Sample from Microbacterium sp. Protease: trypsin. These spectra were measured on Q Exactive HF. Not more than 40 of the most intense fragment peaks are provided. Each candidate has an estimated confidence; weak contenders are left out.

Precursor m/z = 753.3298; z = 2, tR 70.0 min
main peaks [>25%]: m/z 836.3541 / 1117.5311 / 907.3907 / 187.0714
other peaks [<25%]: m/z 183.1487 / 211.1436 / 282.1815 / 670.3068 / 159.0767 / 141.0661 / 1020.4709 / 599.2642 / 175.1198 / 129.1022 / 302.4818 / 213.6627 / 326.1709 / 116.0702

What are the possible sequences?
GESDPLAPMSWC[Carbamidomethyl]R
Assignment confidence: 99%

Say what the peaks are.
175.1198: y1+; 836.3541: y6+; 907.3907: y7+; 1020.4709: y8+; 1117.5311: y9+; 187.0714: b2+; 599.2642: b6+; 670.3068: b7+; 159.0767: a2+; 183.1487: int(PL-CO); 211.1436: int(PL); 282.1815: int(PLA); 326.1709: int(DPL)